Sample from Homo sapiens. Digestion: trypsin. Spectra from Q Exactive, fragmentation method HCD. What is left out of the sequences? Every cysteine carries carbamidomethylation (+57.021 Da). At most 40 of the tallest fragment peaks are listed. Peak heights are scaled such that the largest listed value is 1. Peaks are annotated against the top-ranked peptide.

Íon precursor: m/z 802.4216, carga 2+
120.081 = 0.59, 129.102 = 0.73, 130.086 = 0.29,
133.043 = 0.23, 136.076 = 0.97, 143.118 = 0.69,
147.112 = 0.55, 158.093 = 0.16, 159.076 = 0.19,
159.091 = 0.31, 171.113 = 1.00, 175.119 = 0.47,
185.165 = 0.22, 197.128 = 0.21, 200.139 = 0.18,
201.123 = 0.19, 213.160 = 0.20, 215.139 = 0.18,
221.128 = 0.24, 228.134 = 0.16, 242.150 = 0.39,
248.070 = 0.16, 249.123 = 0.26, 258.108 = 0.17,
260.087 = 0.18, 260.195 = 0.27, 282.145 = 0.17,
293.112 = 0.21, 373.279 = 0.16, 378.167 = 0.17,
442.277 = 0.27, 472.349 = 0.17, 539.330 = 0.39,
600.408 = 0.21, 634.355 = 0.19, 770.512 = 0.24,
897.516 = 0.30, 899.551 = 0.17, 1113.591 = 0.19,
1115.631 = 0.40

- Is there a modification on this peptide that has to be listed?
  Negative.

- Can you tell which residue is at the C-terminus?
  K, that is, lysine.

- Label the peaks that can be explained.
  147.11 y1 +K, 260.20 y2 +L, 373.28 y3 +L, 472.35 y4 +V, 600.41 y5 +Q, 770.51 y7 +AV, 899.55 y8 +E, 1115.63 y10 +SE, 171.11 b2 +AV, 242.15 b3 +A, 129.10 y1-H2O, 130.09 y1-NH3, 143.12 a2, 133.04 imm(C(cam))

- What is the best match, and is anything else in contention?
  AVASCSEEAVQVLLK (prob. 0.99)